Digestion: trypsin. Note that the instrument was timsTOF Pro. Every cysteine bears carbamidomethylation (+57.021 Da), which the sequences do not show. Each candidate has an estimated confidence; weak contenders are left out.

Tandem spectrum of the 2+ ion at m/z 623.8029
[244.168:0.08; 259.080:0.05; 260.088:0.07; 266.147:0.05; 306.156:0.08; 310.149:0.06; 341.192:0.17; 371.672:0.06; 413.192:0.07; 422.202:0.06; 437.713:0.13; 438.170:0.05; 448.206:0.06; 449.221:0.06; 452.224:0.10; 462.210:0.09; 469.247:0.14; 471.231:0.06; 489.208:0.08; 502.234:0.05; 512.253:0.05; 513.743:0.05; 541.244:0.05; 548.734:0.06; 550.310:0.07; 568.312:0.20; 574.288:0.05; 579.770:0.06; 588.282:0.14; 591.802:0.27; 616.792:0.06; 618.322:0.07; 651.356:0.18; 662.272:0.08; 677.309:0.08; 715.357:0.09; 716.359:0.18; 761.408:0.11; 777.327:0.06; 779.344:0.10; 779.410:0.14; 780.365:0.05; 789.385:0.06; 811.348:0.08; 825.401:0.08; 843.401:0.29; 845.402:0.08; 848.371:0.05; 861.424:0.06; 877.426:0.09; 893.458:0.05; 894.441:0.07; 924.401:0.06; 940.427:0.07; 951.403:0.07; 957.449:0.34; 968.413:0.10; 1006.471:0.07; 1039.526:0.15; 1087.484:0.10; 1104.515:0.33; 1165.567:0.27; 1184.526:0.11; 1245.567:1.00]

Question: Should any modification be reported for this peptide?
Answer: Reportable modification: yes; oxidation on M6.

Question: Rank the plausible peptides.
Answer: AAFNQM[Oxidation]VQGHK
Conf.: confident

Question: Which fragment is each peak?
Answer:
y3: 341.192
y7 2+: 422.202
y4-NH3: 452.224
y4: 469.247
internal NQM[Oxidation]V: 489.208
y5: 568.312
y10-NH3 2+: 579.770
y10 2+: 588.282
prec-CH4SO 2+: 591.802
b6-NH3: 662.272
y6: 715.357
y7-CH4SO: 779.410
y7: 843.401
y8-NH3: 940.427
y8: 957.449
y9-NH3: 1087.484
y9: 1104.515

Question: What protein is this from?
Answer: Inhibitor of vertebrate lysozyme (ivy, P0AD60), residues 45 to 55 (shared; other genes: 1).